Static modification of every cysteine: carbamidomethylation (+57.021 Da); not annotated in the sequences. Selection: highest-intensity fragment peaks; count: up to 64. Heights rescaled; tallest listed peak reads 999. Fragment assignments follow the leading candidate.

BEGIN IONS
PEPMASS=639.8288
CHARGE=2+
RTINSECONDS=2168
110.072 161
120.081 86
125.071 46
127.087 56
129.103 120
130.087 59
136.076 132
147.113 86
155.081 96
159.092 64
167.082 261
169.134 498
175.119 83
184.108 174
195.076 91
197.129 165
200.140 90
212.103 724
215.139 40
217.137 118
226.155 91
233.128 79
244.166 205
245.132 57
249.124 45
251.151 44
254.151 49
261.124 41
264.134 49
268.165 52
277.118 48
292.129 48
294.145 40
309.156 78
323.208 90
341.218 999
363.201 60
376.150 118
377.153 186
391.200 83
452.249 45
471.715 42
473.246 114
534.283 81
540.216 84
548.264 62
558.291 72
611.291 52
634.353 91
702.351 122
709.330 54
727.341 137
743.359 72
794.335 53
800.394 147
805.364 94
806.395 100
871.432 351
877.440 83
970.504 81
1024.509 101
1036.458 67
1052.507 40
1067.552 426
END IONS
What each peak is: 129.103 y1-H2O; 130.087 y1-NH3; 147.113 y1; 159.092 imm W; 169.134 internal PV-CO; 184.108 a2; 195.076 b2-NH3; 197.129 internal PV; 212.103 b2; 226.155 y2-H2O; 244.166 y2; 268.165 internal PVA; 292.129 b3-NH3; 309.156 b3; 323.208 y3-H2O; 341.218 y3; 391.200 b4-NH3; 452.249 y4-H2O; 534.283 y10++; 800.394 y7; 871.432 y8; 970.504 y9; 1067.552 y10
Sequence: PNPVAGSWEPPK
Est. probability: 99%
Calculated mass: 1277.6404 Da; Species: Homo sapiens; Measured neutral mass: 1277.643 Da; Residues the ladder does not order: P1-N2, G6-E9

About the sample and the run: Source organism: Homo sapiens. Spectra were acquired by HCD fragmentation.